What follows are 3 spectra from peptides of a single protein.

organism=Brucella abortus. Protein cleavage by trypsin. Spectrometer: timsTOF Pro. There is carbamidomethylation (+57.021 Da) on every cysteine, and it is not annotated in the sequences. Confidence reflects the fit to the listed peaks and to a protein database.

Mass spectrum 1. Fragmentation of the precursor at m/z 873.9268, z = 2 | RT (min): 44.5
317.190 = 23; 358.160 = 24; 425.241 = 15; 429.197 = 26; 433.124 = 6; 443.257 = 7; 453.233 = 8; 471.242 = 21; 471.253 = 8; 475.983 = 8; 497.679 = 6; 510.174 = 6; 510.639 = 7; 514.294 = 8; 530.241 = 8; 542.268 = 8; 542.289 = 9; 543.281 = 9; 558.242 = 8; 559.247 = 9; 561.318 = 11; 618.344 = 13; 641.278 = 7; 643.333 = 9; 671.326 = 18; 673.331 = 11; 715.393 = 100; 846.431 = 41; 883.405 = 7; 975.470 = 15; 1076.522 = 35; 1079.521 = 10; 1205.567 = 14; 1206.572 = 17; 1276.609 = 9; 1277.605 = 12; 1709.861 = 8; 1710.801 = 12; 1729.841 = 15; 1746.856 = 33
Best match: ELDIAETEMPGLMAAR (confident, 99%)
Peak assignments: y7 715.393, y8 846.431, y10 1076.522, internal DIAE 429.197, b3 358.160, y3 317.190, b4 471.242, b6 671.326, y11 isotope 1206.572, y9 975.470, y11 1205.567, y6 618.344, y12 isotope 1277.605, y5 561.318, a6 643.333, y12 1276.609, b5 542.289, b4-H2O 453.233, b8-H2O 883.405

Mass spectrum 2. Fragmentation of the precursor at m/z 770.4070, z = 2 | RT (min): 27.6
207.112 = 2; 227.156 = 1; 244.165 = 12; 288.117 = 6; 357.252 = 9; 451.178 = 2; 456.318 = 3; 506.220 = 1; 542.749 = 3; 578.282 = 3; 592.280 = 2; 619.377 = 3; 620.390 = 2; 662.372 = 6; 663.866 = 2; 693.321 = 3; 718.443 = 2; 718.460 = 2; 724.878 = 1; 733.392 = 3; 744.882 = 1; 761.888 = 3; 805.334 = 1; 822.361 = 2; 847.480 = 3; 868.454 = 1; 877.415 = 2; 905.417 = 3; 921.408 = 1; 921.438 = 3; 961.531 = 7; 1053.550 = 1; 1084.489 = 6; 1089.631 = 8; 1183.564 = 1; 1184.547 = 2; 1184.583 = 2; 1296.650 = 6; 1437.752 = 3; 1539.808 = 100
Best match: TDAYKNEVYVLPK (confident, 99%)
Peak assignments: precursor 1539.808, y2 244.165, y3 357.252, y9 1089.631, y8 961.531, y11 2+ 662.372, b11 1296.650, b9 1084.489, b3 288.117, y4 456.318, precursor-NH3 2+ 761.888, b9 2+ 542.749, y7 847.480, y5 619.377, b8 921.438, b6 693.321, y6 718.443, b10 2+ 592.280, b4 451.178, b7 822.361, b10 1183.564, b7-NH3 805.334, internal NEVY 506.220

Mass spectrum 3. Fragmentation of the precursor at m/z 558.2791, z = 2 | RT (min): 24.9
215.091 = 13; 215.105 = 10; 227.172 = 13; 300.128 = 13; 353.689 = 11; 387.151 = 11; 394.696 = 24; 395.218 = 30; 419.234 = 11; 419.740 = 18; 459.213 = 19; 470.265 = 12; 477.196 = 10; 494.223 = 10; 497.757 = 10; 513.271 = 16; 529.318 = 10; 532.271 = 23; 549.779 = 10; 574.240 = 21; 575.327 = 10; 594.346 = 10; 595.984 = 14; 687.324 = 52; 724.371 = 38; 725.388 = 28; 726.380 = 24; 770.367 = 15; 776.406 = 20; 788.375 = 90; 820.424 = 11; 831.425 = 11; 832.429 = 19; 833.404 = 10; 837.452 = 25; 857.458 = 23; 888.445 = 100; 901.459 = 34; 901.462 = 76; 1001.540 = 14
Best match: DVITIDHM(ox)R (confident, 99%)
Peak assignments: y6 788.375, y5 687.324, y6-CH4SO 724.371, y7 901.459, y3-CH4SO 395.218, y6 2+ 394.696, y4 574.240, b7-H2O 776.406, y3 459.213, y6-H2O 770.367, b2 215.105

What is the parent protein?
Adenosylhomocysteinase (ahcY, Q57AG3).

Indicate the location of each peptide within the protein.
ELDIAETEMPGLMAAR (21-36), DVITIDHMR (316-324), TDAYKNEVYVLPK (410-422).

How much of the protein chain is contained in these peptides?
38 of 466 residues (8%).